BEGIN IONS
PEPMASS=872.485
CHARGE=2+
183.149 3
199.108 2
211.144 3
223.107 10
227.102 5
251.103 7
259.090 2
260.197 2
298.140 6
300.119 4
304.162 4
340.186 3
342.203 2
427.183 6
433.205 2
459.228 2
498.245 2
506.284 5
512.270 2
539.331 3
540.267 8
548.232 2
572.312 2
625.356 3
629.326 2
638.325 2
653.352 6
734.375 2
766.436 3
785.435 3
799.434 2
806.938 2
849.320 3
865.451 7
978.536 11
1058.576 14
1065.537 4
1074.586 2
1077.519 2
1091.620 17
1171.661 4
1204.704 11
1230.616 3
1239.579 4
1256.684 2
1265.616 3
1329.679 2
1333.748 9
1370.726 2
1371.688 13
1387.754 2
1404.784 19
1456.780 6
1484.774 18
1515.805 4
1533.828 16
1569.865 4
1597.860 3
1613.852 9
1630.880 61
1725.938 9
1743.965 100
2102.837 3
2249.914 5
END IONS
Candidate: none found
Precursor neutral mass: 1742.955 Da

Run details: Derived from Saccharomyces cerevisiae. Sample details: material: affinity pull-down eluate. Digestion protease: trypsin. MS instrument: Orbitrap Fusion Lumos. Charge deconvolution was applied to those fragments whose charge was readable.